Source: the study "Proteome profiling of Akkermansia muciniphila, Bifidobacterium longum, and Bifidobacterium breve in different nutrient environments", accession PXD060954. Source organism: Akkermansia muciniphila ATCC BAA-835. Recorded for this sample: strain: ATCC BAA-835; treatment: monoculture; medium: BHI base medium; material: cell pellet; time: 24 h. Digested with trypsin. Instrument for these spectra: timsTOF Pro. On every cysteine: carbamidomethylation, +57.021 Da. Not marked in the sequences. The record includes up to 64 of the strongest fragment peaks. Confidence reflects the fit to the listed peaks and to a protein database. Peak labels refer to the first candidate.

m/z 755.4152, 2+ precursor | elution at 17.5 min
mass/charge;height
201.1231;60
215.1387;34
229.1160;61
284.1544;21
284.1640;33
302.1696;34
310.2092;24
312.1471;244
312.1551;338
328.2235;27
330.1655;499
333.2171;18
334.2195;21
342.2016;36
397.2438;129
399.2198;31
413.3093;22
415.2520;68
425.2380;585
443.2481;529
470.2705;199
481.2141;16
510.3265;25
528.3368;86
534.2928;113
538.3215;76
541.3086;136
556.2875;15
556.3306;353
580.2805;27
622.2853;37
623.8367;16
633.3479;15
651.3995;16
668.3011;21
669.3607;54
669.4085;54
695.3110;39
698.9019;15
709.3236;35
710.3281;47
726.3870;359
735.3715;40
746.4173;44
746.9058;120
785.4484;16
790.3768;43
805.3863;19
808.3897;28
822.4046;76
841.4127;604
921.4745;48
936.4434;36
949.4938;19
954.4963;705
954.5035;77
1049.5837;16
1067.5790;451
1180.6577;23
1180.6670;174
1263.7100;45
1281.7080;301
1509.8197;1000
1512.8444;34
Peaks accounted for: 201.1231 a2, 215.1387 internal LT, 229.1160 b2, 302.1696 a3, 310.2092 internal LTI-18, 312.1551 b3-18, 328.2235 internal LTI, 330.1655 b3, 333.2171 y3, 342.2016 internal IIN[Deamidated], 399.2198 internal IIN[Deamidated]G, 415.2520 a4, 425.2380 b4-18, 443.2481 b4, 470.2705 y4, 528.3368 a5, 534.2928 y10^2+, 538.3215 b5-18, 541.3086 y5, 556.3306 b5, 651.3995 b6-18, 669.3607 y6, 669.4085 b6, 726.3870 y7, 746.4173 prec-18^2+, 746.9058 prec-17^2+, 841.4127 y8, 954.5035 y9, 1049.5837 y10-18, 1067.5790 y10, 1180.6670 y11, 1263.7100 y12-18, 1281.7080 y12, 1509.8197 prec
Match: DLTIIIN[Deamidated]GQAHSVK 0.99
PTMs: deamidation on N7
Monoisotopic mass: 1508.8199 Da
Share of listed intensity explained: 78%
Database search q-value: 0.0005
Protein: Methylmalonyl-CoA carboxytransferase (Amuc_2034, B2UP73)
Protein's organism: Akkermansia muciniphila
Neutral mass: 1508.816 Da